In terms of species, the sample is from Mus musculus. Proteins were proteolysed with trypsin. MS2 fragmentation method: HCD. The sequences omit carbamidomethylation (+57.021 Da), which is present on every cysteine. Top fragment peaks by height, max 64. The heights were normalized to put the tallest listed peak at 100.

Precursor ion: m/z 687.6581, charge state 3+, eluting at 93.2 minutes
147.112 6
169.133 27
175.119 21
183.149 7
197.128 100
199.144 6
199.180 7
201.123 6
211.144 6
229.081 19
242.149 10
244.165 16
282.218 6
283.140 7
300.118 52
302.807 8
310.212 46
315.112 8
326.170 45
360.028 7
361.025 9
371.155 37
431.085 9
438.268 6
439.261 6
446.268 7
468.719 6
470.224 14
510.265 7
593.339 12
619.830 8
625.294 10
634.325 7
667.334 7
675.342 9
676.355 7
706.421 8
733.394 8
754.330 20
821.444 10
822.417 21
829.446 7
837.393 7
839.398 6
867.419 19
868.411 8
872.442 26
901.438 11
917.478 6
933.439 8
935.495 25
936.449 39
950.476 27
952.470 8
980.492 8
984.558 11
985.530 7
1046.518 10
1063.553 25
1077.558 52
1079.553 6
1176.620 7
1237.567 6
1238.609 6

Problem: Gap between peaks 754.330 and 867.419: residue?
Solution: It works out to 113.089, which fits leucine or isoleucine (L/I) (residue mass 113.084).

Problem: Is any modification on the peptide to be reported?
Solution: The answer is yes: acetylation on the N-terminus.

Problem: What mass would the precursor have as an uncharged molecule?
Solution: M = (m/z − 1.00728) × 3 = 2059.952 Da.

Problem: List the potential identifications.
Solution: (ac)-GEAAVAEGPCPLLEDSFTR
Confidence: almost certain, 99%
Runners-up: none found

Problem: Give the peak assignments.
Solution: y1 (175.119), y4 (510.265), y5 (625.294), y6 (754.330), y7 (867.419), y8 (980.492), y9 (1077.558), b2 (229.081), b3 (300.118), b4 (371.155), b5 (470.224), y15-NH3++ (837.393), AAV internal (242.149), GPC internal (315.112)